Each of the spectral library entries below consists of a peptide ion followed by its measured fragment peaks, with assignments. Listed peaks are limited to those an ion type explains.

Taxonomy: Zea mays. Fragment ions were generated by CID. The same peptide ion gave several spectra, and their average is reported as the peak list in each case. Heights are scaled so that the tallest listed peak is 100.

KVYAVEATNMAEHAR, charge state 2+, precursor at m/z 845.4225
m/z=1000.444, int=100, id=y_9+
m/z=1129.487, int=84, id=y_10+
m/z=690.372, int=78, id=b_6+
m/z=837.401, int=57, id=p-NH3++ M+1
m/z=561.325, int=49, id=b_5+
m/z=929.420, int=48, id=y_8+
m/z=732.329, int=48, id=y_13++ M+1
m/z=1228.564, int=46, id=y_11+
m/z=731.823, int=44, id=y_13++
m/z=828.367, int=36, id=y_7+
m/z=714.314, int=33, id=y_6+
m/z=391.231, int=32, id=b_3+
m/z=761.404, int=32, id=b_7+
m/z=583.282, int=31, id=y_5+
m/z=836.898, int=31, id=p-NH3++
m/z=462.259, int=29, id=b_4+
m/z=1299.586, int=23, id=y_12+
m/z=862.451, int=22, id=b_8+
m/z=512.250, int=19, id=y_4+
m/z=373.208, int=18, id=b_3-H2O+
m/z=715.309, int=18, id=y_6+ M+1
m/z=650.303, int=18, id=y_12++
m/z=533.333, int=17, id=a_5+
Match probability: 0.99

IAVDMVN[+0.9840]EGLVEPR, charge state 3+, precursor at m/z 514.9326
m/z=500.272, int=100, id=y_4+
m/z=670.378, int=81, id=y_6+
m/z=914.448, int=70, id=y_8+
m/z=401.208, int=68, id=y_3+
m/z=272.168, int=54, id=y_2+
m/z=530.255, int=42, id=b_5+
m/z=799.426, int=30, id=y_7+
m/z=613.347, int=30, id=y_5+
m/z=744.357, int=16, id=b_7+
m/z=930.426, int=15, id=b_9+
m/z=670.820, int=13, id=y_12-H2O++
m/z=782.402, int=12, id=y_7-NH3+
m/z=995.494, int=11, id=y_9-H2O+
m/z=286.133, int=11, id=internal-AVD
m/z=417.168, int=11, id=internal-AVDM
Match probability: 0.99